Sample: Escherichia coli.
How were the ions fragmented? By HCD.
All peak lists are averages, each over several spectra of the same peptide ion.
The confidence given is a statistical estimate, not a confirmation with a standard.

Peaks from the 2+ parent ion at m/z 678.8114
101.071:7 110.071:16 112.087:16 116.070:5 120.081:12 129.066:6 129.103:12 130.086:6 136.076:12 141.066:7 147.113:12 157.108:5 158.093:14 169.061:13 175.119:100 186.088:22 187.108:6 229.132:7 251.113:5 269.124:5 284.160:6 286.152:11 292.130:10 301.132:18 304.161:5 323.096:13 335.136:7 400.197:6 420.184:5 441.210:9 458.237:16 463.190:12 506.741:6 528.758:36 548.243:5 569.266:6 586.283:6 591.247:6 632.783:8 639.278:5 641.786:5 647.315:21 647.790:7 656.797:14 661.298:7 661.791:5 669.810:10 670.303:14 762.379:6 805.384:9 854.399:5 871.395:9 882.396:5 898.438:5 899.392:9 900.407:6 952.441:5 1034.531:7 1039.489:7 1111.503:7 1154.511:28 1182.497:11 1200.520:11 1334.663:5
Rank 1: GQDSFTIQPGER with a sodium ion in place of a proton (+21.982 Da) (unlocalised) (secure, 99%)
Protein match: Deoxyuridine 5'-triphosphate nucleotidohydrolase (dut, P06968)
Fragment matches: 101.071 imm. Q, 112.087 imm. R-NH3, 120.081 imm. F, 157.108 y1-H2O, 158.093 a2, 169.061 b2-NH3, 175.119 y1, 186.088 b2, 286.152 y2-H2O, 304.161 y2, 323.096 b3, 441.210 y4-NH3, 458.237 y4, 569.266 y5-NH3, 641.786 y11-NH3 2+, 669.810 p-H2O 2+, 670.303 p-NH3 2+, 871.395 a8, 899.392 b8, 900.407 b8 iso1, 1034.531 y9, 1154.511 y10-NH3, 1182.497 b11